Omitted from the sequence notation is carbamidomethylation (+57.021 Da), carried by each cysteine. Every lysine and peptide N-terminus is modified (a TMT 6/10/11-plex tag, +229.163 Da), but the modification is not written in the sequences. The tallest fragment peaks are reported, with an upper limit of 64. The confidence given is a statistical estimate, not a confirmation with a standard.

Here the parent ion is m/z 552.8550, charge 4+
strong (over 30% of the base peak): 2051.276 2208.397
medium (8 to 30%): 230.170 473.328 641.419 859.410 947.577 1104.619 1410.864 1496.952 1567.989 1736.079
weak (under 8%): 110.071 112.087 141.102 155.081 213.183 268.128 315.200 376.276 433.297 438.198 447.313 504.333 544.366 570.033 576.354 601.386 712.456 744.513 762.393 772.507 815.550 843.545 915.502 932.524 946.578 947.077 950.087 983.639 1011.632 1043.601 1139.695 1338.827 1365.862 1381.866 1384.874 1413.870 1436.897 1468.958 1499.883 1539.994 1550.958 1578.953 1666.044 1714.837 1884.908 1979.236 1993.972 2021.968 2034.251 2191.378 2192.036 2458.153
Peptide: GQKAPAQKAPAPK
Confidence: 99%
Also possible: -
Mods: only the fixed ones
Molecular formula: C89[13C]16H178N22[15N]4O24
Error: -0.7 ppm
Explained intensity: 50%
Backbone bonds with an ion: 9 of 12
Protein: Large ribosomal subunit protein eL14 (RPL14, P50914)
Residues: 197-209
Organism: Homo sapiens
Neutral mass: 2207.391 Da
Explained peaks:
mz,ion
2208.397,precursor
473.328,y2
230.170,intact tag
1567.989,b9
641.419,y4
1496.952,b8
1736.079,b11
843.545,b4
1539.994,a9
376.276,y1
1365.862,y9
815.550,a4
772.507,b3
544.366,y3
1011.632,b6
1468.958,a8
712.456,y5
1139.695,b7
744.513,a3
1436.897,y10
1550.958,b9-NH3
983.639,a6

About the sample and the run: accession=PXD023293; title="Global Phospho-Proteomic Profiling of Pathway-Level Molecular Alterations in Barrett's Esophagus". Material from Homo sapiens was analysed. Recorded for this sample: material: esophageal biopsy; multiplexed: Barrett's esophagus, paired adjacent normal and non-Barrett's control biopsies. The protease used was trypsin. Instrument | Q Exactive HF-X. Note that fragments of known charge are reported as if singly charged.